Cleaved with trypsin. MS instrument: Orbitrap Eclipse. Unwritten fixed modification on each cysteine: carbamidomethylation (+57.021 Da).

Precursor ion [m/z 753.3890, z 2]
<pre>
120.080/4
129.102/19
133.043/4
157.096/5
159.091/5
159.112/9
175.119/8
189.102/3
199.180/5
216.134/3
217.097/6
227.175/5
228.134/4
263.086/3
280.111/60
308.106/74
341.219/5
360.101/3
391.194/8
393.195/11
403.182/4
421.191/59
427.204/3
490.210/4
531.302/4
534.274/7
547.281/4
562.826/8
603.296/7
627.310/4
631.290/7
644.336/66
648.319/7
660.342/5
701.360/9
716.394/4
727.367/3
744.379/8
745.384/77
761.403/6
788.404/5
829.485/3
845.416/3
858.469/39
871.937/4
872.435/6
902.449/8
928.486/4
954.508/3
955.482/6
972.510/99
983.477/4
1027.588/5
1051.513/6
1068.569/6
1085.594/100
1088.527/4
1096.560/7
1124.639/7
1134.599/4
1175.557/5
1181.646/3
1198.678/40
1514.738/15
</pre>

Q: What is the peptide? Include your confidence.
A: {"CFILNITPGVSER": 0.90}

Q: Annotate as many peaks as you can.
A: 120.08 imm(F); 129.10 internal GV-CO; 133.04 a1+; 157.10 internal GV; 175.12 y1+; 199.18 internal IL-CO; 227.18 internal IL; 228.13 internal LN; 280.11 a2+; 308.11 b2+; 341.22 internal ILN; 391.19 y3+; 393.20 a3+; 403.18 b3-H2O+; 421.19 b3+; 534.27 b4+; 547.28 y5+; 627.31 y6-NH3+; 631.29 b5-NH3+; 644.34 y6+; 648.32 b5+; 727.37 y7-H2O+; 745.38 y7+; 761.40 b6+; 845.42 b7-NH3+; 858.47 y8+; 954.51 y9-H2O+; 955.48 y9-NH3+; 972.51 y9+; 1068.57 y10-NH3+; 1085.59 y10+; 1181.65 y11-NH3+; 1198.68 y11+

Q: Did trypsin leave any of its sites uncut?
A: No.